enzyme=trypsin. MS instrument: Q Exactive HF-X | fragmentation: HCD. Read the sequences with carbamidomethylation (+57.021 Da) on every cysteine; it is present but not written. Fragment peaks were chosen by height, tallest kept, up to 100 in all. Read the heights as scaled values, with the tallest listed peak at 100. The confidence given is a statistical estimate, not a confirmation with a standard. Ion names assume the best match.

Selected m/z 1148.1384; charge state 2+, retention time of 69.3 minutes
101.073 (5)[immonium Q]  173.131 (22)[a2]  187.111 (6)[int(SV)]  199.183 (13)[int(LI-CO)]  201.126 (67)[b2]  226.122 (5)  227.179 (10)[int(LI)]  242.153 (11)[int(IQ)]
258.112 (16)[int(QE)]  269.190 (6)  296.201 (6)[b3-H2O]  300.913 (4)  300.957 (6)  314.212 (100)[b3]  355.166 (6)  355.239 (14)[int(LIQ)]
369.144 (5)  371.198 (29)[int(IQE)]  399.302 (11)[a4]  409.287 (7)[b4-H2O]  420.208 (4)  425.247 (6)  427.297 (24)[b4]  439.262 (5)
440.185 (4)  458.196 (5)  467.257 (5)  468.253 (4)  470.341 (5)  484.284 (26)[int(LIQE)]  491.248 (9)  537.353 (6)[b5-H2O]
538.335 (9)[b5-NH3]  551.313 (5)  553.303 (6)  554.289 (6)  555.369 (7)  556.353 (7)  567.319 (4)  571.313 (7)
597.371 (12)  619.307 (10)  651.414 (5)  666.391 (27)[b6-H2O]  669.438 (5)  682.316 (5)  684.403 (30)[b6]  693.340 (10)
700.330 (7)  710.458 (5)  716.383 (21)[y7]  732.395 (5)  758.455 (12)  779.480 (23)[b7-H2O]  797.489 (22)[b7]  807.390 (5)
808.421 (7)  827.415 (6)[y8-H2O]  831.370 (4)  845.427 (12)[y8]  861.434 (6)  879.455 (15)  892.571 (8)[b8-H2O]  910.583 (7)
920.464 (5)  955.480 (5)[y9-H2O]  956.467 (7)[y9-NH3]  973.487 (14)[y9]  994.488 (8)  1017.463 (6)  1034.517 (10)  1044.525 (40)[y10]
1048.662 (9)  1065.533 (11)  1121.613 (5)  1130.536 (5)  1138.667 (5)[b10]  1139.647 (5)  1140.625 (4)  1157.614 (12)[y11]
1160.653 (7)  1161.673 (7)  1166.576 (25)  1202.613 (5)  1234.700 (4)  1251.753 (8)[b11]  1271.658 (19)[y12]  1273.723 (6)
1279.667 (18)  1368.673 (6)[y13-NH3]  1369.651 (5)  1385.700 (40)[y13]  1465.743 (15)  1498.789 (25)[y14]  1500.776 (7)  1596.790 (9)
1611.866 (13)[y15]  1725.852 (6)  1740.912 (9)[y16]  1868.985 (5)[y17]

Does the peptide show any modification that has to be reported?
The answer is no.

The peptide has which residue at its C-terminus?
The residue is phenylalanine (F).

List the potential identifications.
TVLIQELINNIAQEHGGISVF
Chance of being right: 99%
Other possibilities: -

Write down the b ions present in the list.
b2, b3, b4, b6, b7, b10 and b11.